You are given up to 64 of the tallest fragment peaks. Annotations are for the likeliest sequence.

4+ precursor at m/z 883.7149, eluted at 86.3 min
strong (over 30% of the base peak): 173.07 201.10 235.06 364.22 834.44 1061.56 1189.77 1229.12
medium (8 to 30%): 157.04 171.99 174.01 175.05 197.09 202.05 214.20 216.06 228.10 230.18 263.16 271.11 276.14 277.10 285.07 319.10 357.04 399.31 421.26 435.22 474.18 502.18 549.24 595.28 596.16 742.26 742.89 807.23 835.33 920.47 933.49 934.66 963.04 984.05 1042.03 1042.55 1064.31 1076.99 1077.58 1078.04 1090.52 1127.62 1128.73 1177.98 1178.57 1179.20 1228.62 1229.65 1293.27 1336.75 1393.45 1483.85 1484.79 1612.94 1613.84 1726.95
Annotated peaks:
ion	m/z
y1+ +R	175.05
y3+ +FV	421.26
y4+ +K	549.24
y7+ +GEV	834.44
y8+ +V	933.49
y9+ +Q	1061.56
y10+ +K	1189.77
y10++	595.28
y11+ +F	1336.75
y12+ +F	1483.85
y13+ +E	1612.94
y13++	807.23
y16++ +QLL	984.05
y17++ +D	1042.03
y18++ +A	1077.58
y19++ +T	1127.62
y20++ +T	1178.57
y21++ +T	1229.12
y24++ +NSQ	1393.45
b2+ +TV	201.10
b3+ +Y	364.22
y1-H2O+	157.04
b5-H2O+	502.18
a2+	173.07
a4+	435.22
a9+ or y15++	920.47
y7+ 13C	835.33
y8+ 13C	934.66
y12+ 13C	1484.79
y13+ 13C	1613.84
ID: TVYVGNLNSQTTTADQLLEFFKQVGEVKFVR (99%)
Modified residues: none
Theoretical neutral mass: 3530.8409 Da
Precursor mass error: -3.0 ppm
Intensity explained: 59%
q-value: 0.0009
Protein match: Splicing regulatory glutamine/lysine-rich protein 1 (SREK1, Q8WXA9)
Residues the ladder does not order: T1-V2, V4-L7, N8-Q10, Q16-L18, G25-V27, F29-V30

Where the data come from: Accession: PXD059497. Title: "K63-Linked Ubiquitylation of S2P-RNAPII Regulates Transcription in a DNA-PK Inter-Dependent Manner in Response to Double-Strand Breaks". The sample was sourced from Homo sapiens. Cell lysis, immunoprecipitation with anti-S2P-RNAPII or IgG, on-bead digestion; EvoSep ONE LC coupled to Orbitrap Fusion Lumos with FAIMS Pro, label-free quantitation. Experimental condition: strain: U2OS; material: cell lysate immunoprecipitate; treatment: neocarzinostatin; time: 2 h; antibody: control IgG; extract: immunoprecipitation, on-bead digestion. The peptides come from proteins digested with trypsin. Spectra from Orbitrap Fusion Lumos, fragmentation method HCD. MS2 resolution: low (0.5 m/z tolerance).